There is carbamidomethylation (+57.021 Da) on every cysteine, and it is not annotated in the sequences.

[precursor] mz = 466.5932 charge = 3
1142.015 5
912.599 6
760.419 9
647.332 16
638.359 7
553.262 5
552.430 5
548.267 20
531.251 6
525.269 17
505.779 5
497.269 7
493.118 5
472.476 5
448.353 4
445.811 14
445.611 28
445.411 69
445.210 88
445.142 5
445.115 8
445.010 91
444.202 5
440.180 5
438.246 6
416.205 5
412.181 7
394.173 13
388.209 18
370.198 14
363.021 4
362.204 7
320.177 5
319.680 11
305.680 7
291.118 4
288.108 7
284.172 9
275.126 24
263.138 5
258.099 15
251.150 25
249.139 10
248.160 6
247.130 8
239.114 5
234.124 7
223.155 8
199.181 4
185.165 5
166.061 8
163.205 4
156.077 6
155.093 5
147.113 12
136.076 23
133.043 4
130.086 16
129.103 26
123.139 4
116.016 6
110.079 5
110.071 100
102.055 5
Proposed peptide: IHHHLLVGENTK (0.99)
Formula: C62H100N20O17 | Calculated mass: 1396.7575 Da | Error: +0.2 ppm | Intensity explained: 38% | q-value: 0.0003 | Neutral mass: 1396.758 Da
Peaks accounted for:
110.071  imm H
129.103  y1-H2O
251.150  b2
548.267  y5
388.209  b3
525.269  b4
130.086  y1-NH3
647.332  y6
370.198  b3-H2O
147.113  y1
319.680  b5 2+
760.419  y7
223.155  a2
497.269  y9-NH3 2+
362.204  y3
412.181  internal HHH
638.359  b5
248.160  y2
263.138  b4 2+
102.055  imm E
505.779  y9 2+

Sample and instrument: enzyme=trypsin. The spectra come from Q Exactive, and fragmentation was by HCD.